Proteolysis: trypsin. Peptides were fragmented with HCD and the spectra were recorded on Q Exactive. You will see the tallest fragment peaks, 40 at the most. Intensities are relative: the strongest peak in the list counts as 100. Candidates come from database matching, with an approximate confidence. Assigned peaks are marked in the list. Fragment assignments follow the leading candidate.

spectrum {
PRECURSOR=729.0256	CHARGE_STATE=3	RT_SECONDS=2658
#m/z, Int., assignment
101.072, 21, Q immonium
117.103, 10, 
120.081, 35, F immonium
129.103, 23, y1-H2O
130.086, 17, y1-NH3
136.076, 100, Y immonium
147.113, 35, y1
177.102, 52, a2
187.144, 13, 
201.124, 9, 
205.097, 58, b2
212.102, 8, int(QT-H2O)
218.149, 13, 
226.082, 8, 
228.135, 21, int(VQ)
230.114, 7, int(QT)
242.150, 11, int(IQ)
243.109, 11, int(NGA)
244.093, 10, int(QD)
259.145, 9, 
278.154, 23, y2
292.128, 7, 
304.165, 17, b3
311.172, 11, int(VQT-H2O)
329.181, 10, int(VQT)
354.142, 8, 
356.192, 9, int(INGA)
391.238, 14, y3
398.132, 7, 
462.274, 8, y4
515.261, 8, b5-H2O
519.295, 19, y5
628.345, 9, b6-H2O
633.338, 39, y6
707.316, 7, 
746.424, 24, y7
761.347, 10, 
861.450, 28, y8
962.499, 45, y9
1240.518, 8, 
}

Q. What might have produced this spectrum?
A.
1. GFVQTIQDNGYTDINGALMK - 99%

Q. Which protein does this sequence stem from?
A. Inter-alpha-trypsin inhibitor heavy chain H3 (LOC106565822, A0A1S3LD30), residues 359 to 378.

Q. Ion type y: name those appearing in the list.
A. y1, y2, y3, y4, y5, y6, y7, y8 and y9.

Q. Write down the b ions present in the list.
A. b2 and b3.

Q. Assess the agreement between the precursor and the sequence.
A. Referenced to the computed m/z of 729.0246, the error is +1.3 ppm.